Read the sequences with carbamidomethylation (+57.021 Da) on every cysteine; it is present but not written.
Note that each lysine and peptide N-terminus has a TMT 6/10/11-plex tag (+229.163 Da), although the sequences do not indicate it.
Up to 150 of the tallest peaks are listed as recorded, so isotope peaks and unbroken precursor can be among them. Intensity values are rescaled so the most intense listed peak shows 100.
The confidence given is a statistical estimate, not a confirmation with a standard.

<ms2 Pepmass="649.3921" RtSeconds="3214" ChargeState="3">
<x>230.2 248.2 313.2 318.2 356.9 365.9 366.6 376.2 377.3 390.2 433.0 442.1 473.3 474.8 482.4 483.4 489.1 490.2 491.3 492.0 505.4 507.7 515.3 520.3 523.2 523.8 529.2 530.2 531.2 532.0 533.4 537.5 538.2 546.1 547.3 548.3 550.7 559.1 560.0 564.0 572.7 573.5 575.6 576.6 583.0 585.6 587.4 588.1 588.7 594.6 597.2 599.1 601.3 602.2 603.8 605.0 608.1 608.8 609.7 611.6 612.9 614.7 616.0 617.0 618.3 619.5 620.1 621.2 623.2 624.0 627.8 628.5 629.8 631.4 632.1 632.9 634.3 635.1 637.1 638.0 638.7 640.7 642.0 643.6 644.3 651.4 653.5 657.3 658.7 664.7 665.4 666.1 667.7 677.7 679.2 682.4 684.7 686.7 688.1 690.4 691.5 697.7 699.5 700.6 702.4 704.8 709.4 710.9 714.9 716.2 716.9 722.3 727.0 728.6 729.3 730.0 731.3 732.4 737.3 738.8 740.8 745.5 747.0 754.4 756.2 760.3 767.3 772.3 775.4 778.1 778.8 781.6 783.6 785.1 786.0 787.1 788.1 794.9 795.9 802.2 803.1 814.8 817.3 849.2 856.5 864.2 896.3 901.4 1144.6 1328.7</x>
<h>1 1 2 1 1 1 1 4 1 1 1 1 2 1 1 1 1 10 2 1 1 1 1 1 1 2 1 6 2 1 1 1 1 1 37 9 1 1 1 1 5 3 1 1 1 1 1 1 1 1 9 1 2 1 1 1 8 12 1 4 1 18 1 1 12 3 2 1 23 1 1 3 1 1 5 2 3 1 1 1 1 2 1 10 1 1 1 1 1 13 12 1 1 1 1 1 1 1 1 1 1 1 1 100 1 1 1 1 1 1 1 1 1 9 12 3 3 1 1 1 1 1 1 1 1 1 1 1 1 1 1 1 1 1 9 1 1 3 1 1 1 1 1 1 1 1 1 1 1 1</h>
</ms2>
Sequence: QHGPPSIVVAIAGNK
How sure: very high
Mods: only the fixed ones
Formula: C82[13C]8H150N22[15N]2O23
Calculated mass: 1945.1515 Da
Intensity explained: 58%
Cleavages seen: 7 of 14
Protein match: Ras-related protein Rab-22A (Rab22a, P35285)
Residues: 105-119
Protein's organism: Mus musculus
Neutral mass: 1945.154 Da
Stretches of unproven order: H2-V9
Peak identities:
376.2 y1
377.3 y1 iso1
490.2 y2
491.3 y2 iso1
547.3 y3
548.3 y3 iso1
572.7 b9(2+)
608.8 b10(2+)
618.3 y4
619.5 y4 iso1
632.1 b4-NH3
643.6 parent-H2O(3+)
664.7 b11(2+)
700.6 b12(2+)
729.3 b5-NH3 or b13(2+)
786.0 b14(2+) or y14-H2O(2+)
794.9 y14(2+)

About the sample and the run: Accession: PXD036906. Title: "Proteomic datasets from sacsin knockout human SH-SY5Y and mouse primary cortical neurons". The sample was obtained from Mus musculus. Proteolysis: trypsin. Which fragmentation method? CID. The fragment scans are low resolution (about ±0.5 m/z).